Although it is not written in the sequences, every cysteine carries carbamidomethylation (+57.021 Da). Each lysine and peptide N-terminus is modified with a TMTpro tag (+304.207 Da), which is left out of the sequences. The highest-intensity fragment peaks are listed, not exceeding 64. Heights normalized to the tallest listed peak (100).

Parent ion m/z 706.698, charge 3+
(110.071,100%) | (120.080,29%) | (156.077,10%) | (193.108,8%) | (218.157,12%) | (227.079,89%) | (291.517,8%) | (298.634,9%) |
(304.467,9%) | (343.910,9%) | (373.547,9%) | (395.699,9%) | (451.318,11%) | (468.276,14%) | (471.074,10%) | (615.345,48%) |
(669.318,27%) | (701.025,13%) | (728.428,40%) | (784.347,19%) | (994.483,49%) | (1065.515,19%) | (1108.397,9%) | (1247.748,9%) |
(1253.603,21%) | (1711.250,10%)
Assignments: y5 = 669.318 | y6 = 784.347 | y8 = 994.483 | y9 = 1065.515 | y11 = 1253.603 | b1 = 468.276 | b2 = 615.345 | b3 = 728.428 | prec-NH3+++ = 701.025 | imm. H = 110.071 | imm. F = 120.080
Likeliest peptide: YFLHTSAPLDYETTR
Match confidence: confident, 99%
PTMs: only the fixed ones
Calculated monoisotopic mass: 2117.0754 Da
Intensity explained: 63%
Backbone bonds with an ion: 8 of 14
Protein match: Protocadherin 7 (Pcdh7, A0A8I6AB03)
Species: Rattus norvegicus
Neutral mass: 2117.072 Da

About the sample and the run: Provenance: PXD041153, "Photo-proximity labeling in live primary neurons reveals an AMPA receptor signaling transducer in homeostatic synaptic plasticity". Material from Rattus norvegicus was analysed. The sample: material: primary neurons. Proteins were cut into peptides with trypsin. Instrument for these spectra: Orbitrap Exploris 480. Fragments with a clear isotope pattern were recalculated as singly charged ions.